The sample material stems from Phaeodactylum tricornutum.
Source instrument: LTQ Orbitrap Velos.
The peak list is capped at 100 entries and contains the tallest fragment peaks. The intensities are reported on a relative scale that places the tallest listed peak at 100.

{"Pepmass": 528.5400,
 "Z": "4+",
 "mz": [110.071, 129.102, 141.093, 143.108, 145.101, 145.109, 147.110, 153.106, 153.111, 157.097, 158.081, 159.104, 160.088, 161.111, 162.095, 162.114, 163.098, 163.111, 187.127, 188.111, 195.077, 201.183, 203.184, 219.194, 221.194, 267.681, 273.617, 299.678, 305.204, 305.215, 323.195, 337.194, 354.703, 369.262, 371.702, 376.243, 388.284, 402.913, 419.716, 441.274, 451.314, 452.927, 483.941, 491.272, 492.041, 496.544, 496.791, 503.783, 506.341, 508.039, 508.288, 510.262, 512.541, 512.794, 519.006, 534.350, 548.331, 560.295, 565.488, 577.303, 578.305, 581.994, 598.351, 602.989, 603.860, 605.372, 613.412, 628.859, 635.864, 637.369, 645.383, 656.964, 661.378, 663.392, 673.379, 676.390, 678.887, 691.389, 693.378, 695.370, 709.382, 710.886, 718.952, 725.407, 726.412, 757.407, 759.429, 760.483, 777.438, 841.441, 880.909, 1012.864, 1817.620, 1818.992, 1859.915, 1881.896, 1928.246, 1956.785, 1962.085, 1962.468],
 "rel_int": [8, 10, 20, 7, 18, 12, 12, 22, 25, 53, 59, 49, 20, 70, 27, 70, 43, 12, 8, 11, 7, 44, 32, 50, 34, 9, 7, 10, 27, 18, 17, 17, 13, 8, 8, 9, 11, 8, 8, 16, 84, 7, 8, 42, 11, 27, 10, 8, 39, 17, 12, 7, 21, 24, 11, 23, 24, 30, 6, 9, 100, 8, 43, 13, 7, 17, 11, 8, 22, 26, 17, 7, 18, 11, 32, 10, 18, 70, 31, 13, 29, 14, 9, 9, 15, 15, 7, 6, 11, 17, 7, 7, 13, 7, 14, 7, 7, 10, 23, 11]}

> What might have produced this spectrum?
(itraq8)-ADSLM(ox)K(itraq8)DQM(ox)K(itraq8)
Confidence in the match: confident

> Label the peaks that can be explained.
451.314 = y1; 598.351 = y2; 299.678 = y2²⁺; 726.412 = y3; 841.441 = y4; 637.369 = y5²⁺; 710.886 = y6²⁺; 376.243 = b1; 491.272 = b2; 578.305 = b3; 691.389 = b4; 635.864 = b6²⁺; 693.378 = b7²⁺; 757.407 = b8²⁺; 534.350 = y2-CH4SO; 267.681 = y2-CH4SO²⁺; 709.382 = y3-NH3; 777.438 = y4-CH4SO; 605.372 = y5-CH4SO²⁺; 628.859 = y5-NH3²⁺; 678.887 = y6-CH4SO²⁺; 560.295 = b3-H2O; 673.379 = b4-H2O; 663.392 = a4; 512.541 = precursor-CH4SO⁴⁺; 676.390 = internal K(itraq8)DQ; 695.370 = internal M(ox)K(itraq8)D; 305.215 = intact tag; 512.794 = precursor-CH4SO⁴⁺ 13C

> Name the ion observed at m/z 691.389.
The peak at m/z 691.389 is assigned to b4, which represents the first 4 residues (ADSL), charge 1+.

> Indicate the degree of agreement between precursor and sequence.
Since the calculated m/z is 528.5455, the error works out to -10.5 ppm.

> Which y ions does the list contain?
y1, y2, y3, y4, y5 and y6.

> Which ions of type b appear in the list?
b1, b2, b3, b4, b6, b7 and b8.